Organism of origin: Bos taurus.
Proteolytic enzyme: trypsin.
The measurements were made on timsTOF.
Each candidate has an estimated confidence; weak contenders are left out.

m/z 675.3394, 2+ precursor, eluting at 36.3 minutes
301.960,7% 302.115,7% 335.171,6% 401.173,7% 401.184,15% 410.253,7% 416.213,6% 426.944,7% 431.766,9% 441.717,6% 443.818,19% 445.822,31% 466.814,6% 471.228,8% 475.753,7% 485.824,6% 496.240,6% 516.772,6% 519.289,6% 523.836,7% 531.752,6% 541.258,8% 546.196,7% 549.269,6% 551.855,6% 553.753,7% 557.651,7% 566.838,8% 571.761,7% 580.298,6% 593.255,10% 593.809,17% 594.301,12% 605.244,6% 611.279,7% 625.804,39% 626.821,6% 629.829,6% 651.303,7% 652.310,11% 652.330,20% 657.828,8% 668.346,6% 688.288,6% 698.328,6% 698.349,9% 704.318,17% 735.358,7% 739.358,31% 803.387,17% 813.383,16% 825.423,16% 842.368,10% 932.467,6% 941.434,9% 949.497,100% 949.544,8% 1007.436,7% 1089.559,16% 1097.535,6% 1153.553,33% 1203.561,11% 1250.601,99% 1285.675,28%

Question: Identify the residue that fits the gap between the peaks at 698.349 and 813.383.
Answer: The distance between the peaks is 115.034, which fits the residue mass of aspartate (D), 115.027.

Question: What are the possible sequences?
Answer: VPGM(+15.99)PLSDQYVK
Confidence in the match: confident

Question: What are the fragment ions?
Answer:
- internal PGM(+15.99), 302.115
- b4, 401.184
- y4-H2O, 519.289
- internal PLSDQ, 541.258
- y11-CH4SO++, 593.809
- y11++, 625.804
- y5, 652.330
- b7, 698.349
- internal PLSDQY, 704.318
- y6, 739.358
- b8, 813.383
- y8-NH3, 932.467
- b9, 941.434
- y8, 949.497
- y10-CH4SO, 1089.559
- y10, 1153.553
- b11, 1203.561
- y11, 1250.601

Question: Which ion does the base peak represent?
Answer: m/z 949.497 = y8; the last 8 residues (PLSDQYVK), charge 1+.

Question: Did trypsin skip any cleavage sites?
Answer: Zero.

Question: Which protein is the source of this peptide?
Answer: AP-3 complex subunit delta-1 (AP3D1, Q865S1), residues 715 to 726 (other genes whose proteins hold it: 5).